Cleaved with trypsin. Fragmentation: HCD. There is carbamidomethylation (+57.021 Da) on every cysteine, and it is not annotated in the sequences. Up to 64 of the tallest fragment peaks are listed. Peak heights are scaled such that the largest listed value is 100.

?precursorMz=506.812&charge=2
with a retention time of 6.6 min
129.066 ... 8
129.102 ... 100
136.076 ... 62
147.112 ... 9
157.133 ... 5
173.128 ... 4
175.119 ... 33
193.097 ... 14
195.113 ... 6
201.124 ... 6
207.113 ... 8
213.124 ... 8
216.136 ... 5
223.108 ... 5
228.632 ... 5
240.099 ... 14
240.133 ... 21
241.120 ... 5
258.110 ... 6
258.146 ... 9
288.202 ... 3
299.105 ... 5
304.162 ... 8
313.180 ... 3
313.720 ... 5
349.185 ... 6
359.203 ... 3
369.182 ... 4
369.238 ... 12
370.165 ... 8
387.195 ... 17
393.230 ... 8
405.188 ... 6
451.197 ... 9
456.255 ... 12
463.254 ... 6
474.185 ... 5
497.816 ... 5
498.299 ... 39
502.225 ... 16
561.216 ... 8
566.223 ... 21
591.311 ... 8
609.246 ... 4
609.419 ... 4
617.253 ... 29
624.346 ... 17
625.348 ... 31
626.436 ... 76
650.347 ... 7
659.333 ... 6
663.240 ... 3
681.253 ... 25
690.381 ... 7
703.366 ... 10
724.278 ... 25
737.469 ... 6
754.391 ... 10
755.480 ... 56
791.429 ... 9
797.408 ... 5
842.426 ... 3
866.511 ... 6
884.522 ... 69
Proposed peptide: KEEPLKLR, high
Modified residues: none | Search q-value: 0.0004 | Source protein: Filamin-A (Flna, A0A2B4S6V6) | Protein's organism: Stylophora pistillata
Fragment ions: 175.119 y_1 | 240.133 b_2-H2O | 241.120 b_2-NH3 | 258.146 b_2 | 288.202 y_2 | 313.720 y_5++ | 369.182 b_3-H2O | 369.238 y_6-H2O++ | 370.165 b_3-NH3 | 387.195 b_3 | 497.816 precursor-H2O++ | 498.299 precursor-NH3++ | 609.419 y_5-NH3 | 626.436 y_5 | 737.469 y_6-H2O | 755.480 y_6 | 866.511 y_7-H2O | 884.522 y_7